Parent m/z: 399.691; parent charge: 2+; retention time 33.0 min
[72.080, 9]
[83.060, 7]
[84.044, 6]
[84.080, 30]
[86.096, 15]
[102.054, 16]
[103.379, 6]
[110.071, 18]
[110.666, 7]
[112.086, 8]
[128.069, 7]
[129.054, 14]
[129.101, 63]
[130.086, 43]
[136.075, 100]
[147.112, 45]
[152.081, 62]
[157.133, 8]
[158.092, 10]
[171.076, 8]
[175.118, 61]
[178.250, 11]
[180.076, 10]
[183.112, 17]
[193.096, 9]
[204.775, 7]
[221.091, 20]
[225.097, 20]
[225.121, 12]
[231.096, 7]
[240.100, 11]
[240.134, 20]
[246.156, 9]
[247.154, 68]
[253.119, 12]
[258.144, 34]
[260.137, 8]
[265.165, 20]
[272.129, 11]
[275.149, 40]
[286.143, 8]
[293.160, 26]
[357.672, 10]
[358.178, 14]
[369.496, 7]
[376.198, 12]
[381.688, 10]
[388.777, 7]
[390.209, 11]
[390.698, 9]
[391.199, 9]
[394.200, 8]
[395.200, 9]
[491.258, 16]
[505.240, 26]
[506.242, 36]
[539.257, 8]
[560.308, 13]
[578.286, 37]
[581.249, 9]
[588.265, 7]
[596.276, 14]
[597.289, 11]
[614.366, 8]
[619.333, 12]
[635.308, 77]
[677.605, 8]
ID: YGSTNTR
Reliability: 98%
Intensity explained: 27%
Bond coverage: 5 of 6
Observed mass: 797.367 Da
Marked peaks:
| m/z | ion |
|---|---|
| 112.086 | imm R-NH3 |
| 136.075 | imm Y |
| 158.092 | y1-NH3 |
| 175.118 | y1 |
| 193.096 | a2 |
| 221.091 | b2 |
| 390.209 | y3 |
| 491.258 | y4 |
| 578.286 | y5 |
| 635.308 | y6 |

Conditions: Sample conditions: organism: Saccharomyces cerevisiae. Digest: trypsin. Ions fragmented via HCD.